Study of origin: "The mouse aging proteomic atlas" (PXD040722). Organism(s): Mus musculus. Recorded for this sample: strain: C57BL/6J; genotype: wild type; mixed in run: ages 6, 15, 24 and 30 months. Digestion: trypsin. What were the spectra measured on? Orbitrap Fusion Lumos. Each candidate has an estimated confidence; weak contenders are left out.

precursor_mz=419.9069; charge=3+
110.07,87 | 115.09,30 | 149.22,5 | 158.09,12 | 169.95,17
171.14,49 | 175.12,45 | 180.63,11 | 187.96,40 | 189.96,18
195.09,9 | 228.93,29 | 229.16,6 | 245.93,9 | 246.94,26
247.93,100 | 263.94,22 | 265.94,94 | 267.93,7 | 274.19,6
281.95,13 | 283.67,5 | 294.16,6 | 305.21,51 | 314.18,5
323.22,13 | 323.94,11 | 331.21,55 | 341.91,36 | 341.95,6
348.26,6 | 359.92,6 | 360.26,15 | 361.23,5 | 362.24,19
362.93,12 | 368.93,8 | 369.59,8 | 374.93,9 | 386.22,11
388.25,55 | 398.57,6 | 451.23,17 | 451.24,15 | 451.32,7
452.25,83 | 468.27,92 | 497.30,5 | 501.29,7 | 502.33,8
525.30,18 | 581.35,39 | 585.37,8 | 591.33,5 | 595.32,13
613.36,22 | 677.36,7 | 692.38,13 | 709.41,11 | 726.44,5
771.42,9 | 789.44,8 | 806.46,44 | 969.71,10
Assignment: [TMTpro]-M[Oxidation]PQLHGVR - secure
Modified residues: a TMTpro tag on the N-terminus and oxidation on M1
Elemental formula: C48[13C]7H93N15[15N]2O14S
Calculated monoisotopic mass: 1256.6984 Da
Precursor mass error: +0.4 ppm
Share of listed intensity explained: 43%
Bond coverage: 7 of 7
Species: Mus musculus
Stretches of unproven order: none
Assignments: [(110.07, "immonium H"), (158.09, "y1-NH3+"), (175.12, "y1+"), (274.19, "y2+"), (294.16, "internal HGV"), (305.21, "cleaved tag"), (314.18, "y3-NH3+"), (331.21, "y3+"), (398.57, "prec-CH4SO+++"), (451.24, "y4-NH3+"), (452.25, "b1+"), (468.27, "y4+"), (581.35, "y5+"), (613.36, "b3-CH4SO+"), (677.36, "b3+"), (692.38, "y6-NH3+"), (709.41, "y6+"), (726.44, "b4-CH4SO+"), (789.44, "y7-NH3+"), (806.46, "y7+")]